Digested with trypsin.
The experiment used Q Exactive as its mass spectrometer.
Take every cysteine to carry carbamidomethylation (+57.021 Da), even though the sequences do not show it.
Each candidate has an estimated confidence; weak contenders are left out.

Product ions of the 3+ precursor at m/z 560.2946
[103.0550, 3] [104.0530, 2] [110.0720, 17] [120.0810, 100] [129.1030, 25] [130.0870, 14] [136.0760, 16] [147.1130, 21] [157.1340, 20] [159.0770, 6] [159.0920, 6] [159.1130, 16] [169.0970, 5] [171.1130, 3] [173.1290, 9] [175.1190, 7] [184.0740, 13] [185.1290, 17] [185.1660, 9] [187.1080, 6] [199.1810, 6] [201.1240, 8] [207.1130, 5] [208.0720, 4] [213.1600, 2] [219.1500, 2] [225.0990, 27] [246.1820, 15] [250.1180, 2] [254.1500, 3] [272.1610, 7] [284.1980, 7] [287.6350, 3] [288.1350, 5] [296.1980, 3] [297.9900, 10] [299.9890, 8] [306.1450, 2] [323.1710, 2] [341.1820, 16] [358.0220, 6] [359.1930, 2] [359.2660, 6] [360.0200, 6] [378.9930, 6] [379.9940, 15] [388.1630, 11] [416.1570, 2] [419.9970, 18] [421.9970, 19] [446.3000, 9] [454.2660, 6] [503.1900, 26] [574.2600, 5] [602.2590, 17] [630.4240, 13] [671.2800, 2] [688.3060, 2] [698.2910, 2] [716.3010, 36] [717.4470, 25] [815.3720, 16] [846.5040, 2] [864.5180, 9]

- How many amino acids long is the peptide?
  Length: 15 residues.

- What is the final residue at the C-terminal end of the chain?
  K (lysine).

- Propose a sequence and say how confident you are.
  SHYDVNVFSALSIVK (prob. 0.90)

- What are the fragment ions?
  110.0720 = immonium H, 120.0810 = immonium F, 129.1030 = y1-H2O+, 130.0870 = y1-NH3+, 136.0760 = immonium Y, 147.1130 = y1+, 157.1340 = internal-AL-CO, 159.0770 = internal-SA, 173.1290 = internal-LS-CO, 185.1290 = internal-AL, 185.1660 = internal-IV-CO, 201.1240 = internal-LS, 213.1600 = internal-IV, 225.0990 = b2+, 246.1820 = y2+, 254.1500 = internal-SAL-H2O, 272.1610 = internal-SAL, 288.1350 = internal-FSA-H2O, 306.1450 = internal-FSA, 359.1930 = internal-SALS, 359.2660 = y3+, 388.1630 = b3+, 416.1570 = internal-HYD, 446.3000 = y4+, 503.1900 = b4+, 574.2600 = a5+, 602.2590 = b5+, 630.4240 = y6+, 688.3060 = a6+, 698.2910 = b6-H2O+, 716.3010 = b6+, 717.4470 = y7+, 815.3720 = b7+, 846.5040 = y8-H2O+, 864.5180 = y8+